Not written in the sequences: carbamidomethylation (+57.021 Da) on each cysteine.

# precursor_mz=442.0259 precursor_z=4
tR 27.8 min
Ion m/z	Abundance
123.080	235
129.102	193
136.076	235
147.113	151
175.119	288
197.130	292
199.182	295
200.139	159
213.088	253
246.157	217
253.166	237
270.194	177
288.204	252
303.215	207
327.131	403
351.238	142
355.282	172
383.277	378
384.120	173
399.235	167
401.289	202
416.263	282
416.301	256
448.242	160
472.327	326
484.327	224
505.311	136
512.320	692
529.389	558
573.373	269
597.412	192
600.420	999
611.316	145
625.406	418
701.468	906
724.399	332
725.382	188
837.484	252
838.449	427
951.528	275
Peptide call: ILRIEPDNLTALIRK
Confidence in the match: confident
Could also be: none in contention
Mods: none; Elemental formula: C79H141N23O22; Calculated monoisotopic mass: 1764.0622 Da; Precursor error: +7.0 ppm; Cleavages seen: 10 of 14; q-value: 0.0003; From protein: Uncharacterized protein (NITMOv2_0971, A0A0K2G8Y3); Residues: 180-194; Organism: Nitrospira moscoviensis; Neutral mass: 1764.074 Da
Fragment annotation: 129.10 = y1-18, 147.11 = y1, 199.18 = a2, 200.14 = y3-17^2+, 213.09 = internal PD, 270.19 = internal LR, 303.22 = y2, 327.13 = internal PDN, 351.24 = y6^2+, 355.28 = a3, 383.28 = b3, 399.24 = internal RIE, 416.30 = y3, 512.32 = internal LRIE, 529.39 = y4, 597.41 = a5, 600.42 = y5, 625.41 = b5, 701.47 = y6, 837.48 = b7, 951.53 = b8

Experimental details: Sample species: Nitrospira moscoviensis. The sample: strain: M-1; genome: NZ_CP011801.1; material: cells; medium: NOB mineral salts medium with nitrite; setting: membrane bioreactor, steady state; extract: membrane protein fraction (DDM solubilised). The protease used was trypsin. Data were collected on Q Exactive.